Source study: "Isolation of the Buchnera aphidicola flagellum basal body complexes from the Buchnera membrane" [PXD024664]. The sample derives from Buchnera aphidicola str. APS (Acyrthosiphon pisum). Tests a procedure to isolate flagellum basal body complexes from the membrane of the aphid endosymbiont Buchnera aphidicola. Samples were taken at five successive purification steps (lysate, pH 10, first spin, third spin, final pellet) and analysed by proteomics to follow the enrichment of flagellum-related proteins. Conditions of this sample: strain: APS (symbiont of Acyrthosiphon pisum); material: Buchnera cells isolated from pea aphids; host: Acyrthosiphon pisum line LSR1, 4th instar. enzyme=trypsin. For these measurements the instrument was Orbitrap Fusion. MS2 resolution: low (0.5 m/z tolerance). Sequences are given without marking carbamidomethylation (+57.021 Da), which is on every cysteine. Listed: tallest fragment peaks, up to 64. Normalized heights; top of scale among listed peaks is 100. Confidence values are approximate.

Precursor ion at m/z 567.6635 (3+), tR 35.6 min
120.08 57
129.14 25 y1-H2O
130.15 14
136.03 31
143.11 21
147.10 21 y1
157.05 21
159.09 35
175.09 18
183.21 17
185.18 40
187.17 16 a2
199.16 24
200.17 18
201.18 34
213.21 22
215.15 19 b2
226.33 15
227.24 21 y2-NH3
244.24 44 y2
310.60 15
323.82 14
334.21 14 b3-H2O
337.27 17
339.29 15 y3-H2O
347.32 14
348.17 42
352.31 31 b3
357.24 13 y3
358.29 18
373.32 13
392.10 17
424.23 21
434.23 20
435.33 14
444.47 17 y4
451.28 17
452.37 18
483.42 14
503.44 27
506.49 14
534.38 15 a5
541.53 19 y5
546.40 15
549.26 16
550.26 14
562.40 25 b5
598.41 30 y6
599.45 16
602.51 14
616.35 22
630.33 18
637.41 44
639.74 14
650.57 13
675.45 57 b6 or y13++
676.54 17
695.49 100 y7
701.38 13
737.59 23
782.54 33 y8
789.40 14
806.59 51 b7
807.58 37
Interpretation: LTHPILMLSPGPSLPK (confidence 0.99)
Modifications: none | Formula: C79H133N19O20S | Error: -0.5 ppm | Explained intensity: 37% | Bonds covered: 12 of 15 | Order not shown by the fragments: L1-T2, P4-I5, L6-M7